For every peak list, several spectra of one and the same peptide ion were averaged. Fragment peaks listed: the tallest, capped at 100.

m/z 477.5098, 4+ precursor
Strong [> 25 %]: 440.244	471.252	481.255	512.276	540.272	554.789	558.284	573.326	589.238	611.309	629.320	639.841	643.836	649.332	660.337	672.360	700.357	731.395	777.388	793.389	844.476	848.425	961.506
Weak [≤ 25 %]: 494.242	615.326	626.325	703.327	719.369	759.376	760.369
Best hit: PYPLSAAVFLAQHHDLK (high, 99%)
Formula: C90H135N23O23 | Calculated mass: 1906.0101 Da | Backbone bonds with an ion: 10 of 16
Peak assignments: 512.276 -> y4, 649.332 -> y5, 777.388 -> y6, 848.425 -> y7, 961.506 -> y8, 481.255 -> y8^2+, 554.789 -> y9^2+, 639.841 -> y11^2+, 471.252 -> b4, 558.284 -> b5, 629.320 -> b6, 700.357 -> b7, 759.376 -> y6-18, 760.369 -> y6-17, 540.272 -> b5-18, 611.309 -> b6-18, 672.360 -> a7, 440.244 -> internal-PLSAA

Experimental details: Source organism: Zea mays. Fragmentation technique: CID.